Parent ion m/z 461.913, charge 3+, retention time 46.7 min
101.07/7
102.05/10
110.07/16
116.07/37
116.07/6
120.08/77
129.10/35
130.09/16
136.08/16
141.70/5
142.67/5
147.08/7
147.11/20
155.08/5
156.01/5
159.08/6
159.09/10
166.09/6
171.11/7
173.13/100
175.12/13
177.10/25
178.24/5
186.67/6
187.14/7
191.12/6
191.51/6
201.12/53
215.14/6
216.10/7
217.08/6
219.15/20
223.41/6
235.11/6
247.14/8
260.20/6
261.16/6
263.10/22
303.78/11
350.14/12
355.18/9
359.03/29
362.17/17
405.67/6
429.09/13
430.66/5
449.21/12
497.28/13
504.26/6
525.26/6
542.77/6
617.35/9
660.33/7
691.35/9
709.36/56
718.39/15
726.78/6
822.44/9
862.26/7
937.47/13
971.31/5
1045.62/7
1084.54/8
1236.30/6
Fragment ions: 173.13 -> a2+, 120.08 -> F immonium, 709.36 -> y6+, 201.12 -> b2+, 129.10 -> y1-H2O+, 263.10 -> int FD, 219.15 -> int VF-CO, 147.11 -> y1+, 362.17 -> int VFD, 130.09 -> y1-NH3+, 110.07 -> H immonium, 937.47 -> y8+, 497.28 -> y4+, 350.14 -> int PDH, 449.21 -> int PDHV, 822.44 -> y7+, 355.18 -> y6++, 691.35 -> y6-H2O+, 247.14 -> int VF, 1084.54 -> y9+, 235.11 -> int FD-CO, 261.16 -> y2+, 542.77 -> y9++
Sequence: SLVFDIPDHVNK
How sure: very high, 99%
Modifications: none
Elemental formula: C63H98N16O19
Theoretical neutral mass: 1382.7194 Da
Cleavages seen: 8 of 11
Source protein: Uncharacterized protein LOC116293536 (LOC116293536, A0A6P8HW66)
Observed mass: 1382.717 Da
Residues whose order the peaks leave open: S1-L2, P7-D8, H9-V10

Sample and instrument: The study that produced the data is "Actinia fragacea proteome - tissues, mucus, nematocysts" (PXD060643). Taxon: Actinia fragacea. Recorded for this sample: extract: SDT buffer protein extract, trypsin digest. The sample was digested using trypsin. Fragmentation: HCD; instrument: Q Exactive HF.